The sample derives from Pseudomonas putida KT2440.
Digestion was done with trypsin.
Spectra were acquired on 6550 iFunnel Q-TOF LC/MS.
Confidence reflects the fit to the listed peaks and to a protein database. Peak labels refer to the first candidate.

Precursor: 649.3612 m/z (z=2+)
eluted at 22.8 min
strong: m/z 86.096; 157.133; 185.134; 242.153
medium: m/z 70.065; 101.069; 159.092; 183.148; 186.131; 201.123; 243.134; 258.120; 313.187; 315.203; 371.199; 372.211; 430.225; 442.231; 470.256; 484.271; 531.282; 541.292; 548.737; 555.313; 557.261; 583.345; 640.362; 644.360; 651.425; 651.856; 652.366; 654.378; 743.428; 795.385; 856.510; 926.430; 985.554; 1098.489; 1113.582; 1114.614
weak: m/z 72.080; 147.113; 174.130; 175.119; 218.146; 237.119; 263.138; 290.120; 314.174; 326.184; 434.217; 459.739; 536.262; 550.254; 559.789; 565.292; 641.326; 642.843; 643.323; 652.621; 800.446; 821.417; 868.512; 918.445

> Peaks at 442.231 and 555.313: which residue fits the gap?
The step is 113.082; leucine or isoleucine (L/I) has residue mass 113.084 and matches it.

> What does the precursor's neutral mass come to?
1296.708 Da; that is (m/z − 1.00728) times 2.

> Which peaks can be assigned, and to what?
{"Imm-P": 70.065, "Imm-V": 72.080, "Imm-L/I": 86.096, "y(1)": 147.113, "a(2)": 157.133, "y(2)-NH3": 201.123, "y(2)": 218.146, "b(3)": 242.153, "internal-EL": 243.134, "b(4)": 313.187, "y(6)-NH3++": 314.174, "y(3)": 315.203, "y(7)++": 372.211, "y(4)": 430.225, "b(5)": 442.231, "y(9)-H2O++": 484.271, "y(5)": 531.282, "b(6)": 555.313, "parent-H2O++": 640.362, "y(6)": 644.360, "b(7)": 654.378, "y(7)": 743.428, "y(8)": 856.510, "b(9)": 868.512, "y(9)": 985.554}

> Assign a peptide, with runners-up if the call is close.
- ALGAELVLTDPAK, probability 90%